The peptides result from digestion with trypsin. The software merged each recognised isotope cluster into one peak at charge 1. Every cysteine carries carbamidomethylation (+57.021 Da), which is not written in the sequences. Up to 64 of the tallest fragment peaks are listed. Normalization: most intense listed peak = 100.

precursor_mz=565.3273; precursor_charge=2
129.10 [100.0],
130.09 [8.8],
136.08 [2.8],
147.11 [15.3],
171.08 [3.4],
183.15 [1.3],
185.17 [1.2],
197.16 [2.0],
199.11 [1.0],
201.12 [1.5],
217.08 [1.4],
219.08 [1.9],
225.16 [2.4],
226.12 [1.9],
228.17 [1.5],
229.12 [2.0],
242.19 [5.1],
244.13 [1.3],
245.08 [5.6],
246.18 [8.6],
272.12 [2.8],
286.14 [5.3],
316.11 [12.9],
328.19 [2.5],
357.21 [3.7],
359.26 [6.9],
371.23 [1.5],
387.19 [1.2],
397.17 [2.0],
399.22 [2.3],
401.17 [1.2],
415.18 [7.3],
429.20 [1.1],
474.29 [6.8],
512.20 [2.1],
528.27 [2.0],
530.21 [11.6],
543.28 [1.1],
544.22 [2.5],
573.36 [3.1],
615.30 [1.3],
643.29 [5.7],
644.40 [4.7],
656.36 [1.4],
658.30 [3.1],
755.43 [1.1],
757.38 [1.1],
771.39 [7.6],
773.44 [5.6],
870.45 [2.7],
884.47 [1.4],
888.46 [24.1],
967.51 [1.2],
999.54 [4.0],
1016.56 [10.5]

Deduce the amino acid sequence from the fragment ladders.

Precursor m/z 565.3273 at 2+ works out to 1128.640 Da neutral mass.

y series | from C-terminus | start H2O + H+ (19.018):
y1 147.11: +128.09 = K
y2 246.18: +99.07 = V
y3 359.26: +113.08 = L/I
y4 474.29: +115.03 = D
y5 573.36: +99.07 = V
y6 644.40: +71.04 = A
y7 773.44: +129.04 = E
y8 888.46: +115.02 = D
y9 1016.56: +128.10 = K
From the last y ion up to MH+: 113.09 = L/I

The b ions, taken from the N-terminus, build up from a proton (1.007):
b2 242.19: +241.18 = a gap, perhaps K + L/I
b3 357.21: +115.02 = D
b(n) 656.36: +299.15 = a gap, perhaps L/I + W
b(n) 771.39: +115.03 = D
b(n) 884.47: +113.08 = L/I
What is left from the last b ion to MH+ less water: 227.17 = a gap, perhaps K + V

The peptide matched here is LKDEAVDIVK; its mass is calculated as 1128.639 Da. Caveat: nothing in these steps tells L from I.

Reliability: very high
Peak annotations:
147.11 y1 +K
246.18 y2 +V
359.26 y3 +I
474.29 y4 +D
573.36 y5 +V
644.40 y6 +A
773.44 y7 +E
888.46 y8 +D
1016.56 y9 +K
242.19 b2 +LK
357.21 b3 +D
656.36 b6 +EAV
771.39 b7 +D
884.47 b8 +I
129.10 y1-18
130.09 y1-17
228.17 y2-18
755.43 y7-18
870.45 y8-18
999.54 y9-17
225.16 b2-17
286.14 int AVD
316.11 int DEA
328.19 int VDI
399.22 int AVDI
415.18 int DEAV